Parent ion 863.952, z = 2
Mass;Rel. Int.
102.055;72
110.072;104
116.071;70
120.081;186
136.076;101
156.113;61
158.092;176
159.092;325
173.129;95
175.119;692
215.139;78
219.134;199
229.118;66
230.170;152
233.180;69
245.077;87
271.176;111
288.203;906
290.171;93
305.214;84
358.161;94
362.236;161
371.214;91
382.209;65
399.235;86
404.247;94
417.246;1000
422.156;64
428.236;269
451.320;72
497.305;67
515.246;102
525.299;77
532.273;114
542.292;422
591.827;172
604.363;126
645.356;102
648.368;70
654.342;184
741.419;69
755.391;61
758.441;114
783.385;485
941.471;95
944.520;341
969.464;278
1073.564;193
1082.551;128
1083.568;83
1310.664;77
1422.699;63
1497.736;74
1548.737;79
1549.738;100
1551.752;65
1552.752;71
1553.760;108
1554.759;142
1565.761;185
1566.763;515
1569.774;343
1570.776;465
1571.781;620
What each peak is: 417.25 y3+ | 288.20 y2+ | 175.12 y1+ | 783.39 b4+ | 944.52 y7+ | 159.09 Imm-W | 969.46 b5+ | 1073.56 y8+ | 654.34 b3+ | 158.09 y1-NH3+ | 362.24 b1+ | 1082.55 b6+ | 758.44 y6+ | 532.27 y4+ | 271.18 y2-NH3+ | 515.25 y4-NH3+ | 645.36 y5+ | 136.08 Imm-Y | 941.47 a5+ | 358.16 LN(deam)E internal | 371.21 y6-NH3++ | 245.08 N(deam)E internal | 399.24 y3-H2O+ | 305.21 tag ion | 525.30 b2+ | 1310.66 b8+ | 102.06 Imm-E | 741.42 y6-NH3+ | 497.31 a2+ | 229.12 LN(deam) internal | 422.16 YEE internal | 755.39 a4+
First choice: (tmtpro)-GYEEWLLN(deam)EIR
Match probability: 0.99
Modifications: a TMTpro tag on the N-terminus and deamidation on N8
Elemental formula: C73[13C]7H120N16[15N]2O24
Calculated mass: 1725.8898 Da
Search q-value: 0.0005
Precursor neutral mass: 1725.889 Da
Residues whose order the peaks leave open: none

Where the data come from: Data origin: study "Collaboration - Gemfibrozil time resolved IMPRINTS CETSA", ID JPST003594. The sample material stems from Homo sapiens. The enzyme used for digestion was trypsin. Setup: Q Exactive, HCD.